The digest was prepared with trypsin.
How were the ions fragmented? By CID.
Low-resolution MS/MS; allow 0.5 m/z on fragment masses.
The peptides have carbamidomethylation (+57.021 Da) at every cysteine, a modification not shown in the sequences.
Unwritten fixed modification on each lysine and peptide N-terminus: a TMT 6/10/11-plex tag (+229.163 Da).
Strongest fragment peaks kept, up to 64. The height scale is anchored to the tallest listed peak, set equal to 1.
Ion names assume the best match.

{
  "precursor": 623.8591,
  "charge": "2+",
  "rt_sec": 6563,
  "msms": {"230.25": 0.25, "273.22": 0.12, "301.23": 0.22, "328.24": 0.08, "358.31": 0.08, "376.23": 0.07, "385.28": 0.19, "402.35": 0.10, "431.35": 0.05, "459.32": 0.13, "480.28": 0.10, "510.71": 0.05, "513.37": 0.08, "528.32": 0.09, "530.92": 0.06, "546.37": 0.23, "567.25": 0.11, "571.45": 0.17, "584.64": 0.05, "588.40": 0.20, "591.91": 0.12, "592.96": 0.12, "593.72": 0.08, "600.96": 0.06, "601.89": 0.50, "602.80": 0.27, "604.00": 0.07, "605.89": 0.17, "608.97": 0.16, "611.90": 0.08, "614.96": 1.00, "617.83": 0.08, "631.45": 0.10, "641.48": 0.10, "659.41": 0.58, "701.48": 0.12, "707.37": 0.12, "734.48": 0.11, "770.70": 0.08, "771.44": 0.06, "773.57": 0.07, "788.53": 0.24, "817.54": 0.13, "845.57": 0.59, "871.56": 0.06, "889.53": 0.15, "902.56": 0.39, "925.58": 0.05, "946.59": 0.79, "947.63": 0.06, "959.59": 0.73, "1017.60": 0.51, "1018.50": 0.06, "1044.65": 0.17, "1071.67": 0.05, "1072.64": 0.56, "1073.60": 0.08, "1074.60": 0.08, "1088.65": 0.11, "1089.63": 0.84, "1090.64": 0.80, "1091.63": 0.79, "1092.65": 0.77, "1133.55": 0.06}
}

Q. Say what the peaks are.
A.
| m/z | ion |
|---|---|
| 402.35 | y4 |
| 588.40 | y5 |
| 701.48 | y6 |
| 788.53 | y7 |
| 889.53 | y8 |
| 946.59 | y9 |
| 301.23 | b1 |
| 358.31 | b2 |
| 459.32 | b3 |
| 546.37 | b4 |
| 659.41 | b5 |
| 845.57 | b6 |
| 902.56 | b7 |
| 959.59 | b8 |
| 1072.64 | b9 |
| 328.24 | y3-NH3 |
| 385.28 | y4-NH3 |
| 571.45 | y5-NH3 |
| 771.44 | y7-NH3 |
| 871.56 | y8-H2O |
| 528.32 | b4-H2O |
| 641.48 | b5-H2O |
| 273.22 | a1 |
| 431.35 | a3 |
| 631.45 | a5 |
| 817.54 | a6 |
| 1044.65 | a9 |
| 614.96 | precursor-H2O 2+ |
| 947.63 | y9 isotope |
| 1073.60 | b9 isotope |

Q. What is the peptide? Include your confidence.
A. AGTSLWGGLR
Chance of being right: 99%

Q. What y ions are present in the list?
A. y4, y5, y6, y7, y8 and y9.